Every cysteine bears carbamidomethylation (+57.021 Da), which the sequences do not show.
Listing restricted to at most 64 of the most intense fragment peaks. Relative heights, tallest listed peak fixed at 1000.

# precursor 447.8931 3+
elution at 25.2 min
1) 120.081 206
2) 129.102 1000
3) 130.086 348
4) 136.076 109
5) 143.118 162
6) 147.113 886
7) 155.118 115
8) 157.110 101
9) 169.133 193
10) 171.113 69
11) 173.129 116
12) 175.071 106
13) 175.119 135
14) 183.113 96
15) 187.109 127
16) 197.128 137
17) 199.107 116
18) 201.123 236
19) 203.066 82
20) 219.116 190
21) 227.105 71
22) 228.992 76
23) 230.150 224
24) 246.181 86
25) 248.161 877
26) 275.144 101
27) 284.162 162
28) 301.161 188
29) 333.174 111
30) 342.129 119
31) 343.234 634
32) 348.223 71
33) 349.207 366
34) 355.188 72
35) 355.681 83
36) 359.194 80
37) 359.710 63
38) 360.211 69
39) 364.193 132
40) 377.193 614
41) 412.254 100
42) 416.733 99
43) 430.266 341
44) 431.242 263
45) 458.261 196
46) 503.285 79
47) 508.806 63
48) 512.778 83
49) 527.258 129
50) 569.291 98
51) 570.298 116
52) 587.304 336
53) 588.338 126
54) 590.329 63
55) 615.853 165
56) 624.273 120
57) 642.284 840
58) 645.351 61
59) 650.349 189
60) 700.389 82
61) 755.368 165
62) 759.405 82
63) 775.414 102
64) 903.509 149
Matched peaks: 129.102 [y1-H2O] | 130.086 [y1-NH3] | 147.113 [y1] | 246.181 [y2] | 301.161 [b3] | 342.129 [int PED] | 343.234 [y3] | 458.261 [y4] | 527.258 [b5] | 569.291 [y5-H2O] | 587.304 [y5] | 624.273 [b6-H2O] | 642.284 [b6] | 700.389 [y6] | 755.368 [b7]
Interpretation: GSRPEDLEDPVK [high, 99%]
Modified residues: none
Elemental formula: C56H92N16O22
Calculated monoisotopic mass: 1340.6572 Da
Intensity explained: 41%
Bonds covered: 8 of 11
Measured neutral mass: 1340.657 Da
Residues whose order the peaks leave open: G1-R3, P4-E5

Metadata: Experimental condition: organism: Metallosphaera javensis; material: whole cells; treatment: none (host monoculture). The digestion used trypsin. Instrument: Orbitrap Exploris 480, HCD.